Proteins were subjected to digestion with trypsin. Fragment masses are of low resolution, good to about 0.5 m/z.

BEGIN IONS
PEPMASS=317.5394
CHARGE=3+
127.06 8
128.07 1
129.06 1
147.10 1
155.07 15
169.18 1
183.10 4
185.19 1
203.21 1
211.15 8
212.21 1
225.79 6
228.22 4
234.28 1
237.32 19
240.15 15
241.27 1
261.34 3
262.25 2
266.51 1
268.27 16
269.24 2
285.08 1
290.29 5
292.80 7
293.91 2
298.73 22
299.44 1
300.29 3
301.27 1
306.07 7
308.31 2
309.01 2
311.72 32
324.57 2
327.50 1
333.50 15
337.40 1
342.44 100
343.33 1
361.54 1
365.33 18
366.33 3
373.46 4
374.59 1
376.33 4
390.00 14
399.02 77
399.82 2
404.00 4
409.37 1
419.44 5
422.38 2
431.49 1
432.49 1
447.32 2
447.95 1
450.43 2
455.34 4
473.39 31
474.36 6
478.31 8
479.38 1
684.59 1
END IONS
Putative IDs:
- GPIPLPTKK (99%)
Modifications: none | Molecular formula: C45H79N11O11 | Error: +0.3 ppm | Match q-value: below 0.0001 | Order not fixed by the main ion series: T7-K9
Labelled peaks:
- 127.06: a2
- 155.07: b2
- 237.32: y4^2+
- 240.15: a3 or b5^2+
- 268.27: b3
- 298.73: y8^3+
- 311.72: parent-18^3+
- 333.50: y6-18^2+
- 342.44: y6^2+
- 365.33: b4
- 366.33: b4 M+1
- 376.33: y3
- 390.00: y7-18^2+
- 399.02: y7^2+
- 455.34: y4-18
- 473.39: y4
- 474.36: y4 M+1
- 478.31: b5
- 479.38: b5 M+1